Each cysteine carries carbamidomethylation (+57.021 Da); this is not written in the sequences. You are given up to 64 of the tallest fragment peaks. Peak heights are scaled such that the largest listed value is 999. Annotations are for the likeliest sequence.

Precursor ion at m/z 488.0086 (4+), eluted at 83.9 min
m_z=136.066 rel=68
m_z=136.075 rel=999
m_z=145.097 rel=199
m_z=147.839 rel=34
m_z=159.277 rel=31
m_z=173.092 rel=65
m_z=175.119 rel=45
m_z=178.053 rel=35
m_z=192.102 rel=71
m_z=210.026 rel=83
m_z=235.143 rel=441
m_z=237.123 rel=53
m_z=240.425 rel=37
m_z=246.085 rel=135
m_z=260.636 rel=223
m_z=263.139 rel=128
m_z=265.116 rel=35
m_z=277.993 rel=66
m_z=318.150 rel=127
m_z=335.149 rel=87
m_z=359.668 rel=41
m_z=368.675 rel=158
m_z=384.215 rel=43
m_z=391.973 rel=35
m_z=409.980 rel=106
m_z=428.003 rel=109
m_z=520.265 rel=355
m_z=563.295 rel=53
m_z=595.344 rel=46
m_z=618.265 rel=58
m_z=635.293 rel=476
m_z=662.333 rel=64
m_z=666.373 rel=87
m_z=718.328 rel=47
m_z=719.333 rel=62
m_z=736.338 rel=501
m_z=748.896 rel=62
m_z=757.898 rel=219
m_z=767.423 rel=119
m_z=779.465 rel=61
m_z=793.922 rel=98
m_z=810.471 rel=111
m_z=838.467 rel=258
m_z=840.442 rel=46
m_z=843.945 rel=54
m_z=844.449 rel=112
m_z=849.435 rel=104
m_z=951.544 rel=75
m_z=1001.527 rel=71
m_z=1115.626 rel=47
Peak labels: 175.119 (y1 +R), 335.149 (y2 +C), 520.265 (y4 +GK), 260.636 (y4++), 635.293 (y5 +N[+0.9840]), 318.150 (y5++), 736.338 (y6 +T), 368.675 (y6++), 757.898 (y13++), 843.945 (y15++ +TA), 263.139 (b2 +VY), 618.265 (y5-NH3), 718.328 (y6-H2O), 359.668 (y6-H2O++), 748.896 (y13-H2O++), 767.423 (b7-H2O), 384.215 (b7-H2O++), 235.143 (a2), 145.097 (internal TA-CO), 173.092 (internal TA), 237.123 (internal YT-CO), 265.116 (internal YT), 666.373 (internal PRPLMA), 136.075 (imm. Y)
Rank 1: VYTAPRPLMALTN[+0.9840]GKCR (99%)
PTMs: deamidation on N13
Elemental formula: C84H141N25O24S2
Mass error: +1.5 ppm
Bond coverage: 7 of 16
Measured neutral mass: 1948.005 Da
Order not fixed by the main ion series: V1-Y2, T3-A4, P5-L11, G14-K15

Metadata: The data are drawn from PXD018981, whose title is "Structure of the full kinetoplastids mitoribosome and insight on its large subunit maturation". The study covers Leishmania tarentolae and Trypanosoma cruzi cruzi. Cleavage enzyme: trypsin. Tandem mass spectra were obtained on Q Exactive.